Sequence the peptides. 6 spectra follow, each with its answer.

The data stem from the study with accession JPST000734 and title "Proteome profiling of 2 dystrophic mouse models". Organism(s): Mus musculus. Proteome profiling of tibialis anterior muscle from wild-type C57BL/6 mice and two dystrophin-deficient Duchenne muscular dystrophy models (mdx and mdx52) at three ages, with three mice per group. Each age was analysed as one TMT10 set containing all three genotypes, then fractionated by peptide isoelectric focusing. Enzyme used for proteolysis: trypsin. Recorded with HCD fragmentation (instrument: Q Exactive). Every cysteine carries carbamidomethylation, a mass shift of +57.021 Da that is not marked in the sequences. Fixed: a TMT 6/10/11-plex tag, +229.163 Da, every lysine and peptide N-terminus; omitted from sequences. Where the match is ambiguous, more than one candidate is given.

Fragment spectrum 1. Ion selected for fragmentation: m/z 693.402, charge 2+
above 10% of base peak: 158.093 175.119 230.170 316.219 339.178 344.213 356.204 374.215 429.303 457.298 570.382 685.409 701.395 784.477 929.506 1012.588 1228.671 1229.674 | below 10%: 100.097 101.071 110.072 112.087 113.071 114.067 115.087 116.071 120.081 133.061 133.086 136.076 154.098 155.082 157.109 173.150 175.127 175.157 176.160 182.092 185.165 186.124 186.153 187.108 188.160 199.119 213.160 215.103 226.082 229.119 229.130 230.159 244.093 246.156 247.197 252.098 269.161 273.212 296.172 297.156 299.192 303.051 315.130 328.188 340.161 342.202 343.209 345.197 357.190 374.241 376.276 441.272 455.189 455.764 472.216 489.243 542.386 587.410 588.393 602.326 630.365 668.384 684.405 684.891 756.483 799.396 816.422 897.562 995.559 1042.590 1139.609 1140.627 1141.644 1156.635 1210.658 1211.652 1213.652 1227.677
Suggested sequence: NLLDVIDQAR
Certainty: very strong, 99%
Share of listed intensity explained: 79%
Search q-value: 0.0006
Residues the ladder does not order: none
Annotation: imm. Q 101.071; imm. R-NH3 112.087; y1-H2O 157.109; y1-NH3 158.093; y1 175.119; VI-CO internal 185.165; DV-CO internal 187.108; VI internal 213.160; DV internal 215.103; LD internal 229.119; y2-NH3 229.130; cleaved tag 230.170; DQ internal 244.093; y2 246.156; DQA internal 315.130; a1 316.219; LDV internal 328.188; LLD internal 342.202; b1 344.213; y3-H2O 356.204; y3-NH3 357.190; y3 374.215; a2 429.303; LLDV internal 441.272; b2 457.298; y4-NH3 472.216; y4 489.243; a3 542.386; b3 570.382; y5 602.326; b4-NH3 668.384; precursor-NH3++ 684.891; b4 685.409; y6 701.395; a5 756.483; b5 784.477; y7-NH3 799.396; y7 816.422; b6 897.562; y8 929.506; b7-NH3 995.559; b7 1012.588; y9 1042.590

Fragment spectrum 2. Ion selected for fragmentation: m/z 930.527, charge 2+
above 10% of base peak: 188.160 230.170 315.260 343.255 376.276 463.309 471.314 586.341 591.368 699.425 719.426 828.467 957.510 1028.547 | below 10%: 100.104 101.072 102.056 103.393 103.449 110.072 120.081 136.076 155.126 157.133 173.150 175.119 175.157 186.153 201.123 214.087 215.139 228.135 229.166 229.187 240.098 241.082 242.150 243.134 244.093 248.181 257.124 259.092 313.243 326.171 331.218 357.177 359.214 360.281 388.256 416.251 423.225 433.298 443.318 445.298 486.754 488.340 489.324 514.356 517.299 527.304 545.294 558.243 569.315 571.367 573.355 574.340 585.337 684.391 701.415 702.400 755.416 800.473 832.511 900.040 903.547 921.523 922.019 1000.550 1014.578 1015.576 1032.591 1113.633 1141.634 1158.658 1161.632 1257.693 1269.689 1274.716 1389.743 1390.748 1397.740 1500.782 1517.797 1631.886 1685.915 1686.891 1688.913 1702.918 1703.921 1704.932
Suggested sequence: LQDLEEALQQSK
Certainty: very strong, 99%
Share of listed intensity explained: 80%
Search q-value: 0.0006
Residues the ladder does not order: none
Annotation: imm. Q 101.072; imm. E 102.056; LE-CO internal 215.139; cleaved tag 230.170; EE-H2O internal 241.082; LQ internal 242.150; LE internal 243.134; QD internal 244.093; QQ internal 257.124; EE internal 259.092; a1 315.260; b1 343.255; QDL internal 357.177; y1 376.276; a2 443.318; y2-H2O 445.298; y2 463.309; b2 471.314; b3-NH3 569.315; y3-H2O 573.355; y3-NH3 574.340; b3 586.341; y3 591.368; b4 699.425; y4-H2O 701.415; y4-NH3 702.400; y4 719.426; a5 800.473; b5 828.467; y5 832.511; y6 903.547; precursor-H2O++ 921.523; precursor-NH3++ 922.019; b6 957.510; a7 1000.550; y7-H2O 1014.578; y7-H2O 13C 1015.576; b7 1028.547; y7 1032.591; a8 1113.633; b8 1141.634; y8 1161.632; y9-NH3 1257.693; b9 1269.689; y9 1274.716; y10 1389.743; y10 13C 1390.748; b10 1397.740; y11-NH3 1500.782; y11 1517.797

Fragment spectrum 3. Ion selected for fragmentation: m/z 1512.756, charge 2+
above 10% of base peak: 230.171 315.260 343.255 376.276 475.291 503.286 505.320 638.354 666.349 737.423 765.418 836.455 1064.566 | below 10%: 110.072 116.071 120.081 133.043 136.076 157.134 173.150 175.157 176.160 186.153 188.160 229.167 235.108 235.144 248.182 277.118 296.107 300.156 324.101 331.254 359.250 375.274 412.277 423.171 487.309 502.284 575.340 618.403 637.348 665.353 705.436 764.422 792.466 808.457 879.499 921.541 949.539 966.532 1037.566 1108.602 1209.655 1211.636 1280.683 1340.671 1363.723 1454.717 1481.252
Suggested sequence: LCYVALDFEQEM[+15.9949]ATAASSSSLEK
Certainty: very strong, 99%
Share of listed intensity explained: 88%
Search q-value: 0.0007
Residues the ladder does not order: Q10-M12
Annotation: imm. F 120.081; imm. C(cam) 133.043; imm. Y 136.076; cleaved tag 230.171; FE internal 277.118; CY-CO internal 296.107; ALD internal 300.156; a1 315.260; CY internal 324.101; b1 343.255; y1-NH3 359.250; y1 376.276; CYV internal 423.171; a2 475.291; y2-H2O 487.309; b2 503.286; y2 505.320; y3 618.403; a3 638.354; b3 666.349; y4 705.436; a4 737.423; b4 765.418; y5 792.466; a5 808.457; b5 836.455; y6 879.499; a6 921.541; b6 949.539; y7 966.532; y8 1037.566; b7 1064.566; y9 1108.602; y10 1209.655; b8 1211.636; y11 1280.683; b9 1340.671; y12-CH4SO 1363.723

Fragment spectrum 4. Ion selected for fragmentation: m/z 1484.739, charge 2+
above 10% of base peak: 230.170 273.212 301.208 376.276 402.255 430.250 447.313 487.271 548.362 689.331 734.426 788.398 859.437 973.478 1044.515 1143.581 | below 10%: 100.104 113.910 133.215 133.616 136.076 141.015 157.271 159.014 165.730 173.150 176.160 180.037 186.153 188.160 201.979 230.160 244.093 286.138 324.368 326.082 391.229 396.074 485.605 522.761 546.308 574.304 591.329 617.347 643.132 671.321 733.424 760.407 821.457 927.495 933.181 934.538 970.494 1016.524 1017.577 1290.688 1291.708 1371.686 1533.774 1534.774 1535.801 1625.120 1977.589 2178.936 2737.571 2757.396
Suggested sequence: AEGSDVANAVLDGADCIM[+15.9949]LSGETAK
Certainty: very strong, 99%
Share of listed intensity explained: 85%
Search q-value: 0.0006
Residues the ladder does not order: L11-D12, G13-M18, G21-E22
Annotation: cleaved tag 230.170; DGA internal 244.093; a1 273.212; DVA internal 286.138; b1 301.208; y1 376.276; a2 402.255; b2 430.250; y2 447.313; b3 487.271; a4 546.308; y3 548.362; b4 574.304; b5-H2O 671.321; b5 689.331; y5 734.426; a6 760.407; b6 788.398; y6 821.457; b7 859.437; y7 934.538; b8 973.478; a9 1016.524; y8-CH4SO 1017.577; b9 1044.515; b10 1143.581; y10-CH4SO 1290.688; b12 1371.686; y13-CH4SO 1533.774; y13-CH4SO 13C 1534.774

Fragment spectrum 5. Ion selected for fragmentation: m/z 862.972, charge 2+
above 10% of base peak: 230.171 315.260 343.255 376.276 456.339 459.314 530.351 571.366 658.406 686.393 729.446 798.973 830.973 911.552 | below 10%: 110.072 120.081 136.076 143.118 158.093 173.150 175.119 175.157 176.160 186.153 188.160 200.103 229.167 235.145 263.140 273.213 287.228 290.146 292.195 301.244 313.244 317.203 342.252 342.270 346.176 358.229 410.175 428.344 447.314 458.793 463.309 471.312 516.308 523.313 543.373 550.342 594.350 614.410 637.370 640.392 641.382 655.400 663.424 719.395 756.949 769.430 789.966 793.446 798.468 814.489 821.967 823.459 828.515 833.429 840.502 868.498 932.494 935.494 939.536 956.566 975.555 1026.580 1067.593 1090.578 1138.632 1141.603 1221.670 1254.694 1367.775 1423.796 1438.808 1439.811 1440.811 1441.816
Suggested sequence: LIDDM[+15.9949]VAQAM[+15.9949]K
Certainty: very strong, 99%
Share of listed intensity explained: 60%
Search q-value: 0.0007
Residues the ladder does not order: A7-Q8
Annotation: cleaved tag 230.171; a1 315.260; b1 343.255; y1 376.276; a2 428.344; b2 456.339; y2-CH4SO 459.314; y2 523.313; y3-CH4SO 530.351; a3 543.373; b3 571.366; y3 594.350; y4-CH4SO 658.406; b4 686.393; y5-CH4SO 729.446; b5-CH4SO 769.430; y5 793.446; y6-CH4SO 828.515; precursor-CH4SO++ 830.973; b5 833.429; b6-CH4SO 868.498; b6 932.494; b7-CH4SO 939.536; y7-CH4SO 975.555; b8-CH4SO 1067.593; y8-CH4SO 1090.578; b9-CH4SO 1138.632

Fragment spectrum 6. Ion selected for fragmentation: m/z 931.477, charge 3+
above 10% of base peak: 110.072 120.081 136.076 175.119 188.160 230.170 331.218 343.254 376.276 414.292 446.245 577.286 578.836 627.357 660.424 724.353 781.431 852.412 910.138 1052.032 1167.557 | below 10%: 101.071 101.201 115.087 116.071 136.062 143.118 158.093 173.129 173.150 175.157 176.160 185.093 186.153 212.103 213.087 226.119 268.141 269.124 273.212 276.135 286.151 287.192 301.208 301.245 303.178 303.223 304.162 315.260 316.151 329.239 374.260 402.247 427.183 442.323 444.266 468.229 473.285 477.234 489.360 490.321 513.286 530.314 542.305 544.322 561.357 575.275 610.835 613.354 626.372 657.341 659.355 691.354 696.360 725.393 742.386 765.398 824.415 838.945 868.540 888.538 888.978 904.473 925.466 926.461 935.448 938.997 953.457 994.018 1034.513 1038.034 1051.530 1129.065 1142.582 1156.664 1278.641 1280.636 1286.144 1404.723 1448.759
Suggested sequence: TDMFQTVDLYEGKDM[+15.9949]AAVQR
Certainty: very strong, 99%
Share of listed intensity explained: 60%
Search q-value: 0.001
Residues the ladder does not order: V7-D8, Y10-E11, G12-K13
Annotation: imm. Q 101.071; imm. F 120.081; imm. Y 136.076; y1-NH3 158.093; y1 175.119; cleaved tag 230.170; y2-NH3 286.151; y2 303.178; a1 303.223; TVD internal 316.151; b1 331.218; y3 402.247; b2 446.245; y4 473.285; GKD internal 530.314; y5 544.322; b3 577.286; y9-CH4SO++ 578.836; y9++ 610.835; y6-CH4SO 627.357; EGKD internal 659.355; y6 691.354; a4 696.360; b4 724.353; y7-CH4SO 742.386; a5 824.415; b5 852.412; precursor-CH4SO+++ 910.138; precursor-H2O+++ 925.466; b6-H2O 935.448; b6 953.457; b13++ 994.018; b7-H2O 1034.513; b14++ 1051.530; b14++ 13C 1052.032; y9-CH4SO 1156.664; b8 1167.557; b9 1280.636